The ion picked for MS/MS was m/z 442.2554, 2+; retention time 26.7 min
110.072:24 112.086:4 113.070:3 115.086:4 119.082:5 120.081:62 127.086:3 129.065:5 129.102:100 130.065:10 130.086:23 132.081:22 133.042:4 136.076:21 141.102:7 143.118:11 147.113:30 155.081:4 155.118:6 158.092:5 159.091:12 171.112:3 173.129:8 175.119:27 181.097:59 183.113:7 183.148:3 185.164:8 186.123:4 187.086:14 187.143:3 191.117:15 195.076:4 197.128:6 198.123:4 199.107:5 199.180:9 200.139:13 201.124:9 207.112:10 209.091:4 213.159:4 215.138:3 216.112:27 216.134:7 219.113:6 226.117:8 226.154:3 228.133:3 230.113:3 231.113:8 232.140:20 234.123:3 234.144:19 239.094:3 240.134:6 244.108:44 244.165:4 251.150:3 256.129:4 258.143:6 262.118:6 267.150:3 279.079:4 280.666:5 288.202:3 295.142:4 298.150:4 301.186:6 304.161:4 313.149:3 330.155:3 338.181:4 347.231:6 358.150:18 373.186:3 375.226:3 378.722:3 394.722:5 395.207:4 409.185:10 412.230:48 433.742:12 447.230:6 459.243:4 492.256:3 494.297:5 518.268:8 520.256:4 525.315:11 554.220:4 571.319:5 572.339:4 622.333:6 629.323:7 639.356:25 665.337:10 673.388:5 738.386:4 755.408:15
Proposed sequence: KNFFLSK, 0.99
Calculated monoisotopic mass: 882.4963 Da
Matched intensity: 28%
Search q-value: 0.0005
Protein's organism: Homo sapiens
Observed mass: 882.496 Da
Order not shown by the fragments: N2-F3
Matched peaks: 147.11 -> y1; 234.14 -> y2; 347.23 -> y3; 494.30 -> y4; 755.41 -> y6; 129.10 -> y1-H2O; 130.09 -> y1-NH3; 216.13 -> y2-H2O; 738.39 -> y6-NH3; 226.12 -> b2-NH3; 373.19 -> b3-NH3; 520.26 -> b4-NH3; 433.74 -> prec-NH3²⁺; 120.08 -> imm F

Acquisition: This sample is of Homo sapiens origin. The study asks which proteins glioblastoma cells secrete under hypoxia in a PERK-dependent way. Conditioned serum-free media from LN308 cells were collected after 72 h under hypoxia or normoxia, with or without the PERK inhibitor GSK2606414, and analysed by label-free shotgun proteomics. The sample: strain: LN308 glioblastoma cell line; material: conditioned medium (secretome); medium: serum-free DMEM; extract: ethanol-precipitated proteins, tryptic digest. Enzyme: trypsin. Fragmentation by HCD; spectra measured on Q Exactive.